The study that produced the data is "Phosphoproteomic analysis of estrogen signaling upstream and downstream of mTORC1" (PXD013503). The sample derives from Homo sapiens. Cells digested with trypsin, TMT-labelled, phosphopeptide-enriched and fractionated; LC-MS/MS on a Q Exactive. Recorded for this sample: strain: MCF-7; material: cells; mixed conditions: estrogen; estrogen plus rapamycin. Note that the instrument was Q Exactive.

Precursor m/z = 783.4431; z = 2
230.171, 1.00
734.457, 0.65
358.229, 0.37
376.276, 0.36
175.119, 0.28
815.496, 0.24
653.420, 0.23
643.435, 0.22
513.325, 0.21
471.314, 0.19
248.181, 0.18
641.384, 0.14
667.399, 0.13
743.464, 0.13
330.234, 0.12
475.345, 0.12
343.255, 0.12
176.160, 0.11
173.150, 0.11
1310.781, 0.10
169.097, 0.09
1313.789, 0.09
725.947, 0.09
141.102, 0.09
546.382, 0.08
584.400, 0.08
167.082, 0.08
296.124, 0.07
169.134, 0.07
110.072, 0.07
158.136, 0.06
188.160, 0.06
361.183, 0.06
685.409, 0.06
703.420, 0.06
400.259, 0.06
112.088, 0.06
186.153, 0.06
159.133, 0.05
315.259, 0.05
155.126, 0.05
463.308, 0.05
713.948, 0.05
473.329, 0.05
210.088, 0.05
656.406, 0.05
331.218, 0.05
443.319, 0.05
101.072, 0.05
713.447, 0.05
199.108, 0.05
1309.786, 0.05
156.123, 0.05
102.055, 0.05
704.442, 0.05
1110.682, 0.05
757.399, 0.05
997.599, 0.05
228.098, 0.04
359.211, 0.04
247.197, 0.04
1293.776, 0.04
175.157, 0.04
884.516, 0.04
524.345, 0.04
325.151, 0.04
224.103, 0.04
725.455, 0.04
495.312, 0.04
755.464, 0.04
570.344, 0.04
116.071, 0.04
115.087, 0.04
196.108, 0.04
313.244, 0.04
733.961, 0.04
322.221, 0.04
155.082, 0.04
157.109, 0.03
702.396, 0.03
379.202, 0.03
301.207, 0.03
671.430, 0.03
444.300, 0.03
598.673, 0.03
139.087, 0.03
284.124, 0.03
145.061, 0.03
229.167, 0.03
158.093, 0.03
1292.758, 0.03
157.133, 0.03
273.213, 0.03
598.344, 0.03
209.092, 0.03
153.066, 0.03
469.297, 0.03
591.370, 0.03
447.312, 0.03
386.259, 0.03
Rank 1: (+229.16)-QLLS(+79.97)PK(+229.16)GER (confidence 99%)
Calculated mass: 1564.8744 Da
Precursor mass error: -1.7 ppm
Intensity explained: 43%
Protein's organism: Homo sapiens
Measured neutral mass: 1564.872 Da
Peak identities: immonium Q at 101.072, immonium E at 102.055, immonium R-NH3 at 112.088, y(1)-H2O at 157.109, y(1)-NH3 at 158.093, y(1) at 175.119, whole tag at 230.171, a(1) at 330.234, b(1) at 358.229, y(3) at 361.183, a(2) at 443.319, b(2) at 471.314, b(3) at 584.400, int(PK(+229.16)GE) at 641.384, b(4)-H3PO4 at 653.420, parent-H3PO4++ at 734.457, y(5) at 815.496, y(6)-H3PO4 at 884.516, y(7)-H3PO4 at 997.599, y(8)-H3PO4 at 1110.682